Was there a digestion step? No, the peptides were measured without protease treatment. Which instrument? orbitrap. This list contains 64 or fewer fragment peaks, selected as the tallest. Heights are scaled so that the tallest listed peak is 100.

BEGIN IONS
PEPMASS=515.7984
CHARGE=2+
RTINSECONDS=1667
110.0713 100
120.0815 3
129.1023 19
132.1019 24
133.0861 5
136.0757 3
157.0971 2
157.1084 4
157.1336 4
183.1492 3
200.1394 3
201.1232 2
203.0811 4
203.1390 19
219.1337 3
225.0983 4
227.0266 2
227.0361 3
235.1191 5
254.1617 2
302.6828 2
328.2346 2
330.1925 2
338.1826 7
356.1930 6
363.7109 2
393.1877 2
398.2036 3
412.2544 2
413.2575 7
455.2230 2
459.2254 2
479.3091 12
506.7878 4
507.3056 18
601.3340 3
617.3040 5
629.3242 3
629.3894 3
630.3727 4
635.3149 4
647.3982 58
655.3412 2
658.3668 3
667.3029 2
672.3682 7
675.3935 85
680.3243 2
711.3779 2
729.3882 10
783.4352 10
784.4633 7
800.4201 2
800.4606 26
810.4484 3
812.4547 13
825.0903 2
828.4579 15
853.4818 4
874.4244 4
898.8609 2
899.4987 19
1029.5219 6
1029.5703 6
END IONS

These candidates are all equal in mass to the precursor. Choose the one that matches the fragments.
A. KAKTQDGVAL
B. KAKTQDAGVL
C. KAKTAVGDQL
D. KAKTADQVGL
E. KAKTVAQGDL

Answer: A

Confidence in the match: very strong
Assignments:
- y1, 132.10
- b2, 200.14
- y2, 203.14
- b3, 328.23
- b7-H2O(2+), 356.19
- b4-NH3, 412.25
- prec-H2O(2+), 506.79
- b6-NH3, 655.34
- b6, 672.37
- b7-H2O, 711.38
- b7, 729.39
- a8, 800.46
- b8-H2O, 810.45
- b8, 828.46
- b9, 899.50